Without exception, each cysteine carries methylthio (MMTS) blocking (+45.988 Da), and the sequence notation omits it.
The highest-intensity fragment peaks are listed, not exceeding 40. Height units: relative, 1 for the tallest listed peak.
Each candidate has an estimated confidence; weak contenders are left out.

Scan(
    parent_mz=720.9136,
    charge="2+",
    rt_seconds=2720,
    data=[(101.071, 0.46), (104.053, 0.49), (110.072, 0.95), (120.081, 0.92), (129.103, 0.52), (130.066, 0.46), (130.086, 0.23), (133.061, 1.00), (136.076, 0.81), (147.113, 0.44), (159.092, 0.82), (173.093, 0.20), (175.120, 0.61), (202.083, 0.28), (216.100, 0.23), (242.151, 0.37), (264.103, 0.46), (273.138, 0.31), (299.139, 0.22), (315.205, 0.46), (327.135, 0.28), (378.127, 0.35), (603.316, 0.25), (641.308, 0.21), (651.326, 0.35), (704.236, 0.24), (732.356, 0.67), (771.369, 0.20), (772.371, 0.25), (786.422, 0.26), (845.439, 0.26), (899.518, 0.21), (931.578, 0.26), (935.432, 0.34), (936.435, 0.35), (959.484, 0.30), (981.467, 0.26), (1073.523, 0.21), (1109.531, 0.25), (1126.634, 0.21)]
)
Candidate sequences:
1. GTLTHYLILNPAK (0.90)
PTMs: none; Theoretical neutral mass: 1439.8136 Da; Mass error: -0.7 ppm; Backbone bonds with an ion: 5 of 12; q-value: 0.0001; Source protein: Protein YIM1 (YIM1, P28625); Residues: 107-119; Taxon: Saccharomyces cerevisiae; Measured neutral mass: 1439.813 Da; Order taken from the database: G1-H5, Y6-L7, L9-N10, P11-A12
Peak identities:
147.113,y1
315.205,y3
931.578,y8
786.422,b7
899.518,b8
1126.634,b10
129.103,y1-H2O
130.086,y1-NH3
110.072,immonium H
136.076,immonium Y

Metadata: The sample derives from Saccharomyces cerevisiae. Experimental condition: material: mitochondria; method: Orbitrap Exploris 480, DDA positive mode. Enzymatic digestion was performed using trypsin.